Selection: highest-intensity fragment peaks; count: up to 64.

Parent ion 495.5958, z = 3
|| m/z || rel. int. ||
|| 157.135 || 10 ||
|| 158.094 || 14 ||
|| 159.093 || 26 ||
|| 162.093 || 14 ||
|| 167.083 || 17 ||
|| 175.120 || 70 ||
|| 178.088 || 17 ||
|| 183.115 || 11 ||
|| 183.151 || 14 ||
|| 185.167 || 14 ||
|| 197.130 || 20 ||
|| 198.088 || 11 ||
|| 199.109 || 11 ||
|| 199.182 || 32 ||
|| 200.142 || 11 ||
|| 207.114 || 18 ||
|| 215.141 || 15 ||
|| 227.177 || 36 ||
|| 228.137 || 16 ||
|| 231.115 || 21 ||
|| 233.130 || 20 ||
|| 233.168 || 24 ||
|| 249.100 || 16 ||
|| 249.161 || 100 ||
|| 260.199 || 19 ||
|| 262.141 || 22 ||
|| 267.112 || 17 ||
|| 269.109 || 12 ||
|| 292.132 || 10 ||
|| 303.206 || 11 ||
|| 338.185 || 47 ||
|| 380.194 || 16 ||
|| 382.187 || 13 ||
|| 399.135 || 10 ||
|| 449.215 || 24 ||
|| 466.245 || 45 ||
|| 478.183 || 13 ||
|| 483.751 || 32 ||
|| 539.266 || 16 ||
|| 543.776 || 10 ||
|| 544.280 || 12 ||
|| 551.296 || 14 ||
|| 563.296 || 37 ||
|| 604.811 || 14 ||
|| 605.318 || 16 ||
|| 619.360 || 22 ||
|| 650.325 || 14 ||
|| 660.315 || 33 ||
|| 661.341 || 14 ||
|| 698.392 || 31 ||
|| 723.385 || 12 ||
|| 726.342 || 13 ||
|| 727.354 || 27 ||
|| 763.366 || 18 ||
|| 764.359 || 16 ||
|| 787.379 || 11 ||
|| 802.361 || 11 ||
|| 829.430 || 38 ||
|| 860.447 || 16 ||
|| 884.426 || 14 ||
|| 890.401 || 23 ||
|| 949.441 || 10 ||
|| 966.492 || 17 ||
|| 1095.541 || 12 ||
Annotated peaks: 260.20 -> y2 +LK | 698.39 -> y5 +YQF | 829.43 -> y6 +M | 966.49 -> y7 +H | 483.75 -> y7++ | 1095.54 -> y8 +E | 604.81 -> y9++ +I | 661.34 -> y10++ +I | 787.38 -> b6 | 539.27 -> y8-H2O++ | 249.16 -> a2 | 380.19 -> internal IEH | 605.32 -> y9++ iso1
Ranked matches:
1) YIIEHMYQFLK - 99%
PTMs: none
Calculated monoisotopic mass: 1483.7534 Da
Mass error: +8.2 ppm
Bonds covered: 7 of 10
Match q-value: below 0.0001
From protein: Uncharacterized protein (A0A8R2R3R0)
Protein positions: 38-48
Taxon: Bombyx mori
Observed mass: 1483.766 Da
Order not shown by the fragments: Y7-F9, L10-K11

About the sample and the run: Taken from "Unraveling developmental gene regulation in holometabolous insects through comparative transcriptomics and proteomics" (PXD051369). Origin (species): Bombyx mori. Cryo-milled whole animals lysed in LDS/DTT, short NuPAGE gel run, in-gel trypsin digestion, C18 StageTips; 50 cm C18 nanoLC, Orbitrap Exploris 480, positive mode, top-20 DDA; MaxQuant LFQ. Sample details: material: whole animal; time: egg, freshly laid (white); stage: egg. Protein digestion was performed with trypsin. Instrument: Orbitrap Exploris 480, HCD.